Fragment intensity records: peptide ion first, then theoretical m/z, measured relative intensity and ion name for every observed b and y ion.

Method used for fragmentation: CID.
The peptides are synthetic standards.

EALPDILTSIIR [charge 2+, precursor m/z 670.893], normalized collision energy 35
1027.615 ... 100 = y9; 514.311 ... 69 = y9++; 702.451 ... 48 = y6; 570.853 ... 34 = y10++; 589.367 ... 30 = y5
488.319 ... 14 = y4; 314.171 ... 13 = b3; 639.335 ... 8 = b6; 815.535 ... 7 = y7; 201.087 ... 6 = b2
288.203 ... 5 = y2; 752.419 ... 5 = b7; 930.562 ... 5 = y8; 401.287 ... 4 = y3; 853.467 ... 3 = b8
1140.699 ... 3 = y10; 1166.667 ... 2 = b11; 940.499 ... 1 = b9; 526.251 ... 1 = b5; 411.224 ... 1 = b4
1053.583 ... 1 = b10; 1211.736 ... 1 = y11; 465.785 ... 1 = y8++; 408.271 ... 1 = y7++

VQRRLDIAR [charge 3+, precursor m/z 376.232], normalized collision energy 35
384.727 ... 100 = b6++; 359.240 ... 63 = y3; 476.788 ... 17 = b8++; 270.672 ... 16 = b4++; 175.119 ... 14 = y1
474.267 ... 10 = y4; 246.156 ... 7 = y2; 587.351 ... 7 = y5; 327.214 ... 5 = b5++; 228.134 ... 2 = b2
450.280 ... 2 = y7++; 653.421 ... 2 = b5; 384.235 ... 1 = b3; 540.336 ... 1 = b4; 514.310 ... 1 = y8++
192.621 ... 1 = b3++; 237.637 ... 1 = y4++; 743.452 ... 1 = y6; 180.124 ... 1 = y3++; 768.448 ... 1 = b6
372.230 ... 1 = y6++; 881.532 ... 1 = b7; 952.569 ... 1 = b8

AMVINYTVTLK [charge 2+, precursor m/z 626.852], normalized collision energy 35
951.551 ... 100 = y8; 838.467 ... 97 = y7; 1050.619 ... 67 = y9; 525.813 ... 58 = y9++; 302.153 ... 46 = b3
724.424 ... 38 = y6; 561.361 ... 38 = y5; 361.245 ... 36 = y3; 415.237 ... 27 = b4; 203.085 ... 25 = b2
460.313 ... 19 = y4; 892.460 ... 13 = b8; 692.344 ... 12 = b6; 529.280 ... 10 = b5; 793.391 ... 10 = b7
993.507 ... 8 = b9; 260.197 ... 7 = y2; 1106.591 ... 5 = b10; 591.334 ... 5 = y10++; 476.279 ... 4 = y8++
419.737 ... 1 = y7++; 1181.660 ... 1 = y10

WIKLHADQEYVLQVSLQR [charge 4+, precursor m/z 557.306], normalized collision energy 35
692.356 ... 100 = b11++; 812.928 ... 67 = b13++; 503.294 ... 55 = y4; 499.601 ... 48 = b12+++; 602.362 ... 44 = y5
575.310 ... 44 = b14+++; 542.288 ... 39 = b13+++; 748.898 ... 35 = b12++; 749.446 ... 35 = b6; 604.321 ... 30 = b15+++
730.421 ... 20 = y6; 642.822 ... 20 = b10++; 643.018 ... 20 = y16+++; 416.262 ... 16 = y3; 461.907 ... 14 = b11+++
422.256 ... 13 = y7++; 303.178 ... 11 = y2; 739.386 ... 9 = y12++; 862.462 ... 9 = b14++; 365.714 ... 8 = y6++
175.119 ... 8 = y1; 301.685 ... 8 = y5++; 541.350 ... 7 = b4; 428.884 ... 6 = b10+++; 678.409 ... 5 = b5
684.702 ... 4 = b17+++; 600.320 ... 4 = y15+++; 843.434 ... 4 = y14++; 843.505 ... 4 = y7; 428.266 ... 3 = b3
432.740 ... 3 = b7++; 905.978 ... 3 = b15++; 252.150 ... 3 = y4++; 617.843 ... 3 = y10++; 300.171 ... 2 = b2
250.487 ... 2 = b6+++; 331.515 ... 2 = b8+++; 864.473 ... 2 = b7; 375.227 ... 1 = b6++; 374.529 ... 1 = b9+++
271.178 ... 1 = b4++; 214.636 ... 1 = b3++; 561.291 ... 1 = b9++; 1121.574 ... 1 = b9; 1234.679 ... 1 = y10
964.023 ... 1 = y16++; 942.573 ... 1 = y8; 962.520 ... 1 = b16++; 562.625 ... 1 = y14+++; 553.322 ... 1 = y9++
1026.549 ... 1 = b17++

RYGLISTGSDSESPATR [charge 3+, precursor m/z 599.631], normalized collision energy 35
525.764 ... 100 = b10++; 633.802 ... 71 = b12++; 531.289 ... 64 = y5; 569.280 ... 41 = b11++; 677.318 ... 37 = b13++
444.257 ... 36 = y4; 660.331 ... 26 = y6; 747.363 ... 25 = y7; 690.393 ... 16 = b6; 791.441 ... 13 = b7
603.361 ... 13 = b5; 554.249 ... 12 = y11++; 468.251 ... 12 = b9++; 490.277 ... 10 = b4; 862.390 ... 9 = y8
848.462 ... 9 = b8; 761.363 ... 9 = b15++; 503.725 ... 6 = y10++; 935.495 ... 5 = b9; 949.422 ... 5 = y9
739.360 ... 5 = y15++; 374.185 ... 5 = y7++; 1050.521 ... 5 = b10; 222.632 ... 5 = y4++; 424.735 ... 4 = b8++
396.224 ... 4 = b7++; 347.204 ... 4 = y3; 475.215 ... 4 = y9++; 654.307 ... 4 = y13++; 811.886 ... 3 = b16++
1006.444 ... 3 = y10; 276.167 ... 3 = y2; 431.699 ... 3 = y8++; 266.148 ... 3 = y5++; 345.700 ... 3 = b6++
302.184 ... 2 = b5++; 330.669 ... 1 = y6++; 175.119 ... 1 = y1; 1137.553 ... 1 = b11; 1353.628 ... 1 = b13
1266.596 ... 1 = b12; 320.172 ... 1 = b2; 189.100 ... 1 = b3++; 377.193 ... 1 = b3; 1194.523 ... 1 = y12
1107.491 ... 1 = y11

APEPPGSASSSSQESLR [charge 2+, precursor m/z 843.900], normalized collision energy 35
695.334 ... 100 = y14++; 1292.608 ... 6 = y13; 980.464 ... 5 = y9; 1389.661 ... 5 = y14; 646.807 ... 5 = y13++
1051.501 ... 4 = y10; 893.432 ... 3 = y8; 808.382 ... 2 = y16++; 806.400 ... 2 = y7; 1138.533 ... 2 = y11
1195.555 ... 2 = y12; 1518.703 ... 2 = y15; 719.368 ... 1 = y6; 707.336 ... 1 = b8; 375.235 ... 1 = y3
759.855 ... 1 = y15++; 636.299 ... 1 = b7; 504.278 ... 1 = y4; 794.368 ... 1 = b9; 632.336 ... 1 = y5
1312.565 ... 1 = b14; 298.140 ... 1 = b3; 549.267 ... 1 = b6; 1512.681 ... 1 = b16; 968.432 ... 1 = b11
881.400 ... 1 = b10; 1183.523 ... 1 = b13; 395.193 ... 1 = b4; 288.203 ... 1 = y2; 1055.464 ... 1 = b12
492.245 ... 1 = b5; 1399.597 ... 1 = b15; 598.281 ... 1 = y12++; 490.736 ... 1 = y9++; 447.220 ... 1 = y8++
526.254 ... 1 = y10++; 1615.756 ... 1 = y16

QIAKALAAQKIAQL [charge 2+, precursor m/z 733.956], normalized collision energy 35
668.409 ... 100 = b13++; 842.509 ... 63 = y8; 1026.631 ... 51 = y10; 771.472 ... 50 = y7; 955.594 ... 48 = y9
895.536 ... 46 = b9; 1207.752 ... 44 = b12; 572.377 ... 33 = y5; 696.440 ... 31 = b7; 1136.715 ... 31 = b11
625.403 ... 30 = b6; 700.435 ... 29 = y6; 613.385 ... 25 = y12++; 512.319 ... 21 = b5; 441.282 ... 20 = b4
242.150 ... 20 = b2; 1023.631 ... 20 = b10; 767.477 ... 19 = b8; 313.187 ... 17 = b3; 1225.763 ... 16 = y12
568.861 ... 16 = b11++; 604.380 ... 15 = b12++; 331.198 ... 14 = y3; 384.242 ... 11 = b8++; 1154.726 ... 11 = y11
260.160 ... 10 = y2; 444.282 ... 6 = y4; 577.866 ... 6 = y11++; 478.300 ... 4 = y9++; 386.240 ... 1 = y7++
448.272 ... 1 = b9++; 1335.811 ... 1 = b13; 1338.847 ... 1 = y13

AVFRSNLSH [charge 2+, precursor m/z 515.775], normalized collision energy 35
875.473 ... 100 = b8; 156.077 ... 67 = y1; 356.193 ... 65 = y3; 480.257 ... 36 = y8++; 788.441 ... 34 = b7
430.722 ... 29 = y7++; 470.236 ... 26 = y4; 438.240 ... 24 = b8++; 243.109 ... 20 = y2; 357.188 ... 18 = y6++
474.282 ... 17 = b4; 675.357 ... 14 = b6; 561.314 ... 9 = b5; 394.724 ... 8 = b7++; 557.268 ... 8 = y5
860.437 ... 7 = y7; 318.181 ... 6 = b3; 338.182 ... 5 = b6++; 713.369 ... 5 = y6; 171.113 ... 4 = b2
279.138 ... 4 = y5++; 281.161 ... 3 = b5++; 959.506 ... 1 = y8

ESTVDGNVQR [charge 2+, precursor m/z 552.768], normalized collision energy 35
688.337 ... 100 = y6; 573.310 ... 48 = y5; 303.178 ... 24 = y2; 402.246 ... 16 = y3; 787.406 ... 12 = y7
532.225 ... 12 = b5; 444.730 ... 10 = y8++; 516.289 ... 10 = y4; 175.119 ... 10 = y1; 417.198 ... 8 = b4
888.453 ... 8 = y8; 930.416 ... 4 = b9; 318.130 ... 3 = b3; 802.358 ... 3 = b8; 488.246 ... 3 = y9++
394.206 ... 3 = y7++; 217.082 ... 2 = b2; 589.246 ... 2 = b6; 703.289 ... 1 = b7; 975.485 ... 1 = y9
287.159 ... 1 = y5++